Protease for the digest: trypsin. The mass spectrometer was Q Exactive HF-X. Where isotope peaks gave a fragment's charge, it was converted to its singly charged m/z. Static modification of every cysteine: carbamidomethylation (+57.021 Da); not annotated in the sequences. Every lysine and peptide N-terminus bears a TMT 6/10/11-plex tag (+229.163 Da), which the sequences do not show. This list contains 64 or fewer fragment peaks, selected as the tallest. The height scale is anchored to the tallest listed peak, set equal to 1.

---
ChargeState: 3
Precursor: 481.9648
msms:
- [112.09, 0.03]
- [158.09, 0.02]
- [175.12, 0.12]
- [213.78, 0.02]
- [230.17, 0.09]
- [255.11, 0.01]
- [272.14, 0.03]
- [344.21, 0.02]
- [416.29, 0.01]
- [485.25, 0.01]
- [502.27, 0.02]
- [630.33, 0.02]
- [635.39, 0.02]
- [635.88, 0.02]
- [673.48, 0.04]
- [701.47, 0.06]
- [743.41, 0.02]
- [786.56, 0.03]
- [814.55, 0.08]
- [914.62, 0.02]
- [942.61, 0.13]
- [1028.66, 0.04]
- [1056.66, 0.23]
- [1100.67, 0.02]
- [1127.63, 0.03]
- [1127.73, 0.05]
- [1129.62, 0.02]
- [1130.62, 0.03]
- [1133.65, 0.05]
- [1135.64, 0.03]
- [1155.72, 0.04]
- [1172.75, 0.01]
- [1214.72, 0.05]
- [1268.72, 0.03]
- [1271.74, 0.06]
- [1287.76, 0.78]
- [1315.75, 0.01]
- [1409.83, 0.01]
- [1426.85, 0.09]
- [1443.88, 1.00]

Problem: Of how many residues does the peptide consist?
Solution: The peptide is 8 residues long.

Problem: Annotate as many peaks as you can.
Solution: 112.09 -> immonium R-NH3, 158.09 -> y1-NH3, 175.12 -> y1, 230.17 -> whole tag, 272.14 -> y2-NH3, 344.21 -> b1, 485.25 -> y4-NH3, 502.27 -> y4, 630.33 -> y5, 635.39 -> b7^2, 635.88 -> b7^2 M+1, 673.48 -> a2, 701.47 -> b2, 743.41 -> y6, 786.56 -> a3, 814.55 -> b3, 914.62 -> a4, 942.61 -> b4, 1028.66 -> a5, 1056.66 -> b5, 1100.67 -> y7, 1127.73 -> a6, 1155.72 -> b6, 1443.88 -> p

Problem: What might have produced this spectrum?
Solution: NKLQNVNR
Certainty: near certain, 99%